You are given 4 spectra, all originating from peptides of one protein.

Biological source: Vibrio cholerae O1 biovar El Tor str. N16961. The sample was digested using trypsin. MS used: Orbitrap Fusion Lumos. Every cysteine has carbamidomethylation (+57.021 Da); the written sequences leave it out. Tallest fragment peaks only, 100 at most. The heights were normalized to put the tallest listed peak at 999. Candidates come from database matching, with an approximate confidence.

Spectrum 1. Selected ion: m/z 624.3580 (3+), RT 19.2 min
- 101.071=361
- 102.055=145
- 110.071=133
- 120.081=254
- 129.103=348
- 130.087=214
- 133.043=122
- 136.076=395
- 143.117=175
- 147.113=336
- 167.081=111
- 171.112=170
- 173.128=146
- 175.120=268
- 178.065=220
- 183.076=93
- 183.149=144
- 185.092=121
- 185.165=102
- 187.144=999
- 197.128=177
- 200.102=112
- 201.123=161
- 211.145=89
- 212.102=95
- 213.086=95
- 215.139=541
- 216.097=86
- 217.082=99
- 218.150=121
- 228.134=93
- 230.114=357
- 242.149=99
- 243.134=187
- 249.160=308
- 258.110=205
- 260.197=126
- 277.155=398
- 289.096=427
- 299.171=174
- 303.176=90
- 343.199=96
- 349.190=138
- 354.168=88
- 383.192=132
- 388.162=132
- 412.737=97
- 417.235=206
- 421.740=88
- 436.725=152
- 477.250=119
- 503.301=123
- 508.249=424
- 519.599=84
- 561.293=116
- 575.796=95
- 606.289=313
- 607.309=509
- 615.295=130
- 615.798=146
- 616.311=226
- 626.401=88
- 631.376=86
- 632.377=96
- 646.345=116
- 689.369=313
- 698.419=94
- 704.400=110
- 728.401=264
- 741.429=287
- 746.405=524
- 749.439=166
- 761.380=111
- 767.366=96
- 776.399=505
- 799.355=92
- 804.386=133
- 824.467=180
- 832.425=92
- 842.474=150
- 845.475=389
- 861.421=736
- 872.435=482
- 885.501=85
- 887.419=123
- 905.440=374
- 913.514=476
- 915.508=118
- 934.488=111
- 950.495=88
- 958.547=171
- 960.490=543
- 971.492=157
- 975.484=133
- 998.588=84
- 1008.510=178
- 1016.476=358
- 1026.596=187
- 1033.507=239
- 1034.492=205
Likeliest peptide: LRVSVADTALVDQDKLK
Reliability: very strong, 99%
Fragment ions: 101.071 [imm Q], 129.103 [y1-H2O], 130.087 [y1-NH3], 147.113 [y1], 260.197 [y2], 412.737 [b8-H2O(2+)], 421.740 [b8(2+)], 626.401 [b6], 631.376 [y5], 728.401 [y6-H2O], 741.429 [b7], 746.405 [y6], 824.467 [b8-H2O], 842.474 [b8], 845.475 [y7], 913.514 [b9], 958.547 [y8], 1026.596 [b10]

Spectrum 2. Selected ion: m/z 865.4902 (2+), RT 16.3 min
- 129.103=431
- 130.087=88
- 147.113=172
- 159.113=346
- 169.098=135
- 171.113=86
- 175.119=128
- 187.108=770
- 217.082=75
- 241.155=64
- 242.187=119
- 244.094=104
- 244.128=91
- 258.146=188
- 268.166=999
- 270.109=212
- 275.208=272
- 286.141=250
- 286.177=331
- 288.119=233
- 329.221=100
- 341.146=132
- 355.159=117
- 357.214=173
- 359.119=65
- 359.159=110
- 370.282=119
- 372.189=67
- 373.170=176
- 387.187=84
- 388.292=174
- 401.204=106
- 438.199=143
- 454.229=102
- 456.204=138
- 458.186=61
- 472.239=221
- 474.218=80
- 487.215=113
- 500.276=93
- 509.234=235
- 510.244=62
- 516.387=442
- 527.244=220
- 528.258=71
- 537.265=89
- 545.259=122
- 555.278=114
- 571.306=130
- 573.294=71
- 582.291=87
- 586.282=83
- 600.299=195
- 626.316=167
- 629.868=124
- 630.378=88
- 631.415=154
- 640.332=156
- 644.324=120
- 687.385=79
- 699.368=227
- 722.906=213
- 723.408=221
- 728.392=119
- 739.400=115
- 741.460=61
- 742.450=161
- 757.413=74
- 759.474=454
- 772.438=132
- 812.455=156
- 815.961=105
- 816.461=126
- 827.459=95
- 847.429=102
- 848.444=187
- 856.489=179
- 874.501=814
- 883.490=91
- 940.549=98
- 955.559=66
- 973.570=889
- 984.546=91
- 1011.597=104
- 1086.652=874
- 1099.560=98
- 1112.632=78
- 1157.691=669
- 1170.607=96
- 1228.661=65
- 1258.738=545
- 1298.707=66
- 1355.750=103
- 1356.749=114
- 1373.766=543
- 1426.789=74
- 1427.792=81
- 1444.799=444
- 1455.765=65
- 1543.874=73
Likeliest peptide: VSVADTALVDQDKLKK
Reliability: very strong, 99%
Fragment ions: 129.103 [y1-H2O], 130.087 [y1-NH3], 147.113 [y1], 159.113 [a2], 169.098 [b2-H2O], 171.113 [int. VA], 187.108 [b2], 217.082 [int. DT], 242.187 [int. KL], 244.094 [int. DQ], 244.128 [int. DK], 258.146 [int. SVA], 268.166 [b3-H2O], 270.109 [int. ADT-H2O], 275.208 [y2], 286.141 [int. VAD], 286.177 [b3], 288.119 [int. ADT], 329.221 [a4], 357.214 [b4], 359.119 [int. DQD], 359.159 [int. ADTA], 370.282 [y3-H2O], 372.189 [int. QDK], 373.170 [int. SVAD], 387.187 [int. VADT], 388.292 [y3], 401.204 [int. DTAL], 454.229 [b5-H2O], 458.186 [int. VDQD], 472.239 [b5], 487.215 [int. DQDK], 516.387 [y4], 555.278 [b6-H2O], 573.294 [b6], 626.316 [b7-H2O], 629.868 [y11(2+)], 631.415 [y5], 644.324 [b7], 687.385 [y12(2+)], 722.906 [y13(2+)], 723.408 [y13(2+) isotope], 728.392 [b14(2+)], 739.400 [b8-H2O], 741.460 [y6-H2O], 742.450 [y6-NH3], 757.413 [b8], 759.474 [y6], 772.438 [y14(2+)], 815.961 [y15(2+)], 816.461 [y15(2+) isotope], 856.489 [b9], 874.501 [y7], 955.559 [y8-H2O], 973.570 [y8], 1086.652 [y9], 1099.560 [b11], 1157.691 [y10], 1258.738 [y11], 1355.750 [y12-H2O], 1356.749 [y12-NH3], 1373.766 [y12], 1426.789 [y13-H2O], 1427.792 [y13-NH3], 1444.799 [y13], 1455.765 [b14], 1543.874 [y14]

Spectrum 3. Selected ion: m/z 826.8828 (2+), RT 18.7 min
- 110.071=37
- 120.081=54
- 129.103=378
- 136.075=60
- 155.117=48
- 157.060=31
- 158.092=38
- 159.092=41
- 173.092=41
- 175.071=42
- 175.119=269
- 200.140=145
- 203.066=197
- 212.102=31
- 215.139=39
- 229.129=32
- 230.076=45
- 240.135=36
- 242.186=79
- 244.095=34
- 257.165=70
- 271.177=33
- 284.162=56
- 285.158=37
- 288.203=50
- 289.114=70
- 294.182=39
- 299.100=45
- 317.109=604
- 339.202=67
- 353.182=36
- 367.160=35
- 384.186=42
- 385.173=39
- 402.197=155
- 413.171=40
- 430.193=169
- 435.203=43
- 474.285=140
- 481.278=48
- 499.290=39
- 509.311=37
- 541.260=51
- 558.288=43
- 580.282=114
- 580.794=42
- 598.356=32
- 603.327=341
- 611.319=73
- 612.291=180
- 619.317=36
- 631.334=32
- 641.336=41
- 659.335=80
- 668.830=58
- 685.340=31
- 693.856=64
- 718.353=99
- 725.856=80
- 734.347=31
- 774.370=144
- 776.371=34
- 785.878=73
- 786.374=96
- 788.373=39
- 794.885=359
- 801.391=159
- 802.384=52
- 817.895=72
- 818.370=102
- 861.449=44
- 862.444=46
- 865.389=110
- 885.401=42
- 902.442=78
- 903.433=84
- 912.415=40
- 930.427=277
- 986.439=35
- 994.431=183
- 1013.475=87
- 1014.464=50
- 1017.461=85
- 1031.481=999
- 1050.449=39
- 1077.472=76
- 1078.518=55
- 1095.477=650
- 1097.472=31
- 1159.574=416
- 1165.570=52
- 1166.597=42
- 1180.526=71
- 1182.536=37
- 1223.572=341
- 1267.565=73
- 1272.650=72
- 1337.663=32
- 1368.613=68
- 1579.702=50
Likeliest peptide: SDNLKTEM(ox)DEWIR
Reliability: very strong, 99%
Fragment ions: 158.092 [y1-NH3], 159.092 [imm W], 175.071 [a2], 175.119 [y1], 203.066 [b2], 230.076 [int. DN], 242.186 [int. LK], 271.177 [y2-NH3], 288.203 [y2], 289.114 [a3], 299.100 [b3-H2O], 317.109 [b3], 402.197 [a4], 413.171 [b4-NH3], 430.193 [b4], 474.285 [y3], 541.260 [b5-NH3], 558.288 [b5], 603.327 [y4], 612.291 [y9(2+)], 659.335 [b6], 668.830 [y10(2+)], 693.856 [y11-CH4SO(2+)], 718.353 [y5], 725.856 [y11(2+)], 774.370 [y12-H2O(2+)], 788.373 [b7], 794.885 [precursor-CH4SO(2+)], 801.391 [y6-CH4SO], 818.370 [precursor-NH3(2+)], 865.389 [y6], 930.427 [y7-CH4SO], 986.439 [b9-CH4SO], 994.431 [y7], 1031.481 [y8-CH4SO], 1050.449 [b9], 1077.472 [y8-H2O], 1095.477 [y8], 1159.574 [y9-CH4SO], 1223.572 [y9], 1272.650 [y10-CH4SO]

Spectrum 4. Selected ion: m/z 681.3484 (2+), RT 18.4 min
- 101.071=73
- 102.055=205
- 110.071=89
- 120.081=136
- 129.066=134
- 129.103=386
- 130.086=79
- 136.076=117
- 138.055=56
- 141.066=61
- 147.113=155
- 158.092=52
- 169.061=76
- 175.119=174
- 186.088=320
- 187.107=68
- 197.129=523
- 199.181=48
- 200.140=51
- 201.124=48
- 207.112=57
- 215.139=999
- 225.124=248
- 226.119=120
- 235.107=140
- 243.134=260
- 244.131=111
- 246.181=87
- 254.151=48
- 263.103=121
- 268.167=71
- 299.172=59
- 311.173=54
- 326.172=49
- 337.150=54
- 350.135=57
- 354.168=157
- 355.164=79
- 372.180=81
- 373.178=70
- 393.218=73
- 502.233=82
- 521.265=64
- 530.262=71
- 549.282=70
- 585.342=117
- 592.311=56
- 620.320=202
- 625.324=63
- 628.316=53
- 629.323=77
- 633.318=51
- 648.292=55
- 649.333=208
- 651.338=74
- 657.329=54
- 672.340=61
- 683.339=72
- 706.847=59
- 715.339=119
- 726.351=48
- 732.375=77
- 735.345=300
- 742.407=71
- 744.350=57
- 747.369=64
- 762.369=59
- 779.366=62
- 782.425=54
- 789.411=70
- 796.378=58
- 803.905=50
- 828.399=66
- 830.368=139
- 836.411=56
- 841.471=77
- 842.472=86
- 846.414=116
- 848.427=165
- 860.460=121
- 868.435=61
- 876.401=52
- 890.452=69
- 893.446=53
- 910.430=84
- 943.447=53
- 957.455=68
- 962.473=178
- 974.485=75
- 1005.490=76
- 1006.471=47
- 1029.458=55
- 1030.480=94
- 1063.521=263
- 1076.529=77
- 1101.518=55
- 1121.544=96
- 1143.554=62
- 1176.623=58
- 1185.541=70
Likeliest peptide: ANITNLDACITR
Reliability: very strong, 99%
Fragment ions: 158.092 [a2], 169.061 [b2-NH3], 175.119 [y1], 186.088 [b2], 299.172 [b3], 549.282 [y4], 620.320 [y5], 672.340 [precursor-H2O(2+)], 735.345 [y6], 796.378 [b8-NH3], 848.427 [y7], 962.473 [y8], 1063.521 [y9]
Likely co-fragmented peptide: DFASIDNAPEER/2 at m/z 682.31, with 263.103 [b2], 715.339 [y6], 830.368 [y7], 943.447 [y8], 1030.480 [y9], 1101.518 [y10]

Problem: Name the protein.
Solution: PTS system glucose-specific EIICB component (VC_2013, Q9KQI5).

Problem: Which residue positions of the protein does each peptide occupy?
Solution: ANITNLDACITR (435-446), LRVSVADTALVDQDKLK (447-463), VSVADTALVDQDKLKK (449-464), SDNLKTEMDEWIR (485-497).

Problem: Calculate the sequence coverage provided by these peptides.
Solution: That is 43 of 500 residues, so 9%.